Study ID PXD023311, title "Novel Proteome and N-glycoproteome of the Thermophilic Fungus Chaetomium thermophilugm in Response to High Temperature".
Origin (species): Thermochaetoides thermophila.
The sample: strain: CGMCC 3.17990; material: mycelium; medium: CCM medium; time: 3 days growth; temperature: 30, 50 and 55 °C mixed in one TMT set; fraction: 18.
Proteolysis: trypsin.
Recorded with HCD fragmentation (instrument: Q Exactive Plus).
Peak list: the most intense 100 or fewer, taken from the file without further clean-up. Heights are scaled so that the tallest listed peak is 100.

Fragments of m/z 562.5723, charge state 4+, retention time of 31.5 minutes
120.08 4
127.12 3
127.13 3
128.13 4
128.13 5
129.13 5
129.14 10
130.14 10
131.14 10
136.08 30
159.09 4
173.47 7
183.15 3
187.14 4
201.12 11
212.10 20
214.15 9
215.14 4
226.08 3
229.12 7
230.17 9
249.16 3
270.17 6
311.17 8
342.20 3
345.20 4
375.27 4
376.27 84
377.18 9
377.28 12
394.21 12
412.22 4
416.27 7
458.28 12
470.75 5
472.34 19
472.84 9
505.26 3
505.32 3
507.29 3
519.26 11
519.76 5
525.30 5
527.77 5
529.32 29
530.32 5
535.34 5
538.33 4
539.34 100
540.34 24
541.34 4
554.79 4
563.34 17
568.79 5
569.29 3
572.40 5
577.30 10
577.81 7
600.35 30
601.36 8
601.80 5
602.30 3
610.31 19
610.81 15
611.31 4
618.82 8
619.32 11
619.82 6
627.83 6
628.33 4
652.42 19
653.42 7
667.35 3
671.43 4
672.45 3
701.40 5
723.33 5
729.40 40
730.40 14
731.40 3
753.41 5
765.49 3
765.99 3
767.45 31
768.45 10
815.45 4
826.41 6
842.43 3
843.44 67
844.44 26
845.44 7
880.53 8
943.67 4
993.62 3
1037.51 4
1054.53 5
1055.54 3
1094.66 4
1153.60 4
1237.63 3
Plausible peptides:
  [TMT6plex]-DIAAENPNVTLIDLYK[TMT6plex] (99%)
Formula: C96[13C]8H169N21[15N]2O31
Theoretical neutral mass: 2246.2564 Da
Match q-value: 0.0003
Source protein: SGNH hydrolase-type esterase domain-containing protein (CTHT_0024070, G0S548)
Protein positions: 162-177
Fragment annotation: y2 = 539.34, y1 = 376.27, b6 = 843.44, b5 = 729.40, y4 = 767.45, imm(Y) = 136.08, b4 = 600.35, b3 = 529.32, b6 isotope = 844.44, y2 isotope = 540.34, int(NP) = 212.10, y3 = 652.42, b5 isotope = 730.40, y1 isotope = 377.28, b2 = 458.28, int(VT) = 201.12, reporter ion = 129.14, reporter ion = 131.14, y4 isotope = 768.45, reporter ion = 130.14, tag ion = 230.17, b4 isotope = 601.36, int(PNV) = 311.17, y5 = 880.53, y3 isotope = 653.42, b6 2nd isotope = 845.44, int(ID) = 229.12, y2++ = 270.17, b6-NH3 = 826.41, b8 = 1054.53, b3 isotope = 530.32, reporter ion = 128.13, a5 = 701.40, int(PNVTL) = 525.30, reporter ion = 129.13, b1 = 345.20, y7 = 1094.66, int(PNVT) = 412.22, int(TL) = 215.14, y12-H2O++ = 815.45, y2 2nd isotope = 541.34, reporter ion = 128.13, b9 = 1153.60, int(TL-CO) = 187.14, b8-NH3 = 1037.51, b8 isotope = 1055.54, int(LID) = 342.20, y6 = 993.62, reporter ion = 127.12, reporter ion = 127.13, b5 2nd isotope = 731.40, b10-NH3 = 1237.63